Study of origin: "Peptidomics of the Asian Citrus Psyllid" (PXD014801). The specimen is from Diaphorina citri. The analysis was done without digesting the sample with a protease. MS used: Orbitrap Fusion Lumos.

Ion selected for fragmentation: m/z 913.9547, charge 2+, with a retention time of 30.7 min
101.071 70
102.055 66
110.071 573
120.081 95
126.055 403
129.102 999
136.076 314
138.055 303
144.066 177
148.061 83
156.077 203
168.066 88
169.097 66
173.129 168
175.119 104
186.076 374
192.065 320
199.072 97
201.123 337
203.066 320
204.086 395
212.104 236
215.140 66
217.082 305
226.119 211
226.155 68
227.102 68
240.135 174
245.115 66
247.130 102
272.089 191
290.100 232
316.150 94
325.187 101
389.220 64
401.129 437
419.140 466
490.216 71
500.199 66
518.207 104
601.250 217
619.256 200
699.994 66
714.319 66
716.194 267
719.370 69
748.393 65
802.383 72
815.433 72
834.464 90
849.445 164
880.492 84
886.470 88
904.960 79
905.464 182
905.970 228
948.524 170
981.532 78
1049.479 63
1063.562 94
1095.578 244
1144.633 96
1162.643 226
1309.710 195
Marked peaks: {"immonium E": 102.055, "immonium F": 120.081, "y1": 148.061, "b2": 203.066, "y2": 247.130, "b3-18": 272.089, "b3": 290.100, "int SEV": 316.150, "b4-18": 401.129, "b4": 419.140, "a5": 490.216, "b5-18": 500.199, "b5": 518.207, "b6-18": 601.250, "b6": 619.256, "b7-18": 714.319, "y7": 880.492, "precursor-18^2+": 904.960, "y8": 981.532, "y9": 1095.578, "y11": 1309.710}
Proposed sequence: SDSEVTINTKEKFTVE, probability 99%
Chemical formula: C78H127N19O31
Calculated monoisotopic mass: 1825.8945 Da
Precursor mass error: +0.2 ppm
Share of listed intensity explained: 29%
Cleavages seen: 10 of 15
Species: Diaphorina citri
Precursor neutral mass: 1825.895 Da
Order taken from the database: S1-D2, K10-T14